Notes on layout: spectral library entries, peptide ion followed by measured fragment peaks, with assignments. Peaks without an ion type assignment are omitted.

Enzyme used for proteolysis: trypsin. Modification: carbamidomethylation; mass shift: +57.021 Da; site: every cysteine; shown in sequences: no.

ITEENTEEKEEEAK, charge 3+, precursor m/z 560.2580
86.098 / 296 "imm L/I"
129.102 / 63 "y1-H2O"
147.112 / 68 "y1"
187.142 / 255 "a2"
203.100 / 127 "internal-TE-CO"
213.085 / 79 "internal-TE-H2O"
215.137 / 272 "b2"
218.149 / 224 "y2"
231.096 / 171 "internal-TE"
360.137 / 62 "internal-TEE"
476.243 / 88 "y4"
516.228 / 67 "internal-EEKE"
605.269 / 62 "y5"
668.304 / 147 "y11++"
774.324 / 67 "y13-H2O++"
862.411 / 127 "y7"
991.452 / 167 "y8"
1092.496 / 70 "y9"
1206.546 / 245 "y10"
1318.562 / 69 "y11-NH3"
1446.617 / 201 "y12-H2O"
1464.639 / 754 "y12"
1547.686 / 67 "y13-H2O"
1565.695 / 999 "y13"
Certainty: 99%